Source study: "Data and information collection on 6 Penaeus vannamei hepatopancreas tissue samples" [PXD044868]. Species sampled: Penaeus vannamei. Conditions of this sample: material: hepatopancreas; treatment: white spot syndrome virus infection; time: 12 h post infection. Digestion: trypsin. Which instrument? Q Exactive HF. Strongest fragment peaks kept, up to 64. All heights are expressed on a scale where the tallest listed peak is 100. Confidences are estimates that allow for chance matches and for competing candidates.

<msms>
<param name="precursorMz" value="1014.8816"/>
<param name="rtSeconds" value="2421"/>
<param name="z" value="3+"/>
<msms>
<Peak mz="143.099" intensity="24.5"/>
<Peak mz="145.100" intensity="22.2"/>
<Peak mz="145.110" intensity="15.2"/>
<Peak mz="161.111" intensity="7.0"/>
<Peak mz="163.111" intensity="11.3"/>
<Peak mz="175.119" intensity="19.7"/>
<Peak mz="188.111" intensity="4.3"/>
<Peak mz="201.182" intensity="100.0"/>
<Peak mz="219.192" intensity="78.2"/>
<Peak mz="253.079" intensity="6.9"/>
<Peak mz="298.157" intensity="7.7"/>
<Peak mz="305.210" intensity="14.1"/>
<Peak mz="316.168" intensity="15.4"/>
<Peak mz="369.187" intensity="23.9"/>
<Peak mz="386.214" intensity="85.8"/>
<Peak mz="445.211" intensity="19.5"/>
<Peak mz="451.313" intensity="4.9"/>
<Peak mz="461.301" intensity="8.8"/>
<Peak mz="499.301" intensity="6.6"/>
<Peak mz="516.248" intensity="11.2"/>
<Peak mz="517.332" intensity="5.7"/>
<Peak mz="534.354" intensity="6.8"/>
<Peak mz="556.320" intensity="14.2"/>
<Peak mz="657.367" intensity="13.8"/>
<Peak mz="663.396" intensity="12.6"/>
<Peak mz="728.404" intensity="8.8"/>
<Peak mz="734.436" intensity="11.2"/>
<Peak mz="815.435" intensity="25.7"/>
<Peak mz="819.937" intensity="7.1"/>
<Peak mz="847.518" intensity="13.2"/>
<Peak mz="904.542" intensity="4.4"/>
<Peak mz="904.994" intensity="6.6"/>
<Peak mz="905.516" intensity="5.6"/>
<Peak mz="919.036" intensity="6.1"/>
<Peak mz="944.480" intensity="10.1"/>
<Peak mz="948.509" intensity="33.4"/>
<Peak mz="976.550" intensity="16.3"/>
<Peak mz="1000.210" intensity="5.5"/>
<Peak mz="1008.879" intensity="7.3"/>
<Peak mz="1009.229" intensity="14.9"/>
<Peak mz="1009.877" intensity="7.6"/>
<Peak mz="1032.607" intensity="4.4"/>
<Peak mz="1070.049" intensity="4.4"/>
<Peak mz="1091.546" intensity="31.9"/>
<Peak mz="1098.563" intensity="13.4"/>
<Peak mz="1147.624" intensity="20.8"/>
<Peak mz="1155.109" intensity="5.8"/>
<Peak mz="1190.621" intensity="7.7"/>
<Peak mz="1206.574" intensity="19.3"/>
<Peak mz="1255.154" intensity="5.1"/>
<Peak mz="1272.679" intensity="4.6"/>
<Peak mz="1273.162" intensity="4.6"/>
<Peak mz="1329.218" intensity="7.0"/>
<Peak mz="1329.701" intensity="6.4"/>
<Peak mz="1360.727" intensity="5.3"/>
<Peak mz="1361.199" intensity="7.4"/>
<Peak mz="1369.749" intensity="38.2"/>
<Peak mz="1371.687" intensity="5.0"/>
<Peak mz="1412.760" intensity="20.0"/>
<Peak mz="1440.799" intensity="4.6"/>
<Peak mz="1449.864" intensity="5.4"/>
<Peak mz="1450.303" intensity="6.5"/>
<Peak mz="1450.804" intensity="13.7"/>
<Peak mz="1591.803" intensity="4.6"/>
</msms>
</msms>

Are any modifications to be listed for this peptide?
Reportable modification: yes; an iTRAQ 8-plex tag on K2 and an iTRAQ 8-plex tag on K13.

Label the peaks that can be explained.
175.119 = y1 +R; 386.214 = y3 +PN; 499.301 = y4 +I; 556.320 = y5 +G; 657.367 = y6 +T; 728.404 = y7 +A; 815.435 = y8 +S; 944.480 = y9 +E; 1091.546 = y10 +F; 1206.574 = y11 +D; 819.937 = y12 2+ +K(itraq8); 904.994 = y14 2+ +GL; 948.509 = y15 2+ +S; 1070.049 = y18 2+ +GAD; 1098.563 = y19 2+ +G; 1155.109 = y20 2+ +L; 1190.621 = y21 2+ +A; 1255.154 = y22 2+ +E; 534.354 = b2 +TK(itraq8); 663.396 = b3 +E; 734.436 = b4 +A; 847.518 = b5 +L; 904.542 = b6 +G; 1032.607 = b8 +GA; 1147.624 = b9 +D; 919.036 = b13 2+; 976.550 = b14 2+ +D; 1272.679 = b20 2+; 1329.218 = b21 2+ +I; 369.187 = y3-NH3; 517.332 = b2-NH3; 1008.879 = prec-H2O 3+; 305.210 = intact tag

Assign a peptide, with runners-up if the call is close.
TK(itraq8)EALGGADSGLK(itraq8)DFESATGIPNR, 99%

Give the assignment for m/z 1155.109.
The annotation at m/z 1155.109 is y20 2+, which stands for the last 20 residues (LGGADSGLKDFESATGIPNR), charge 2+.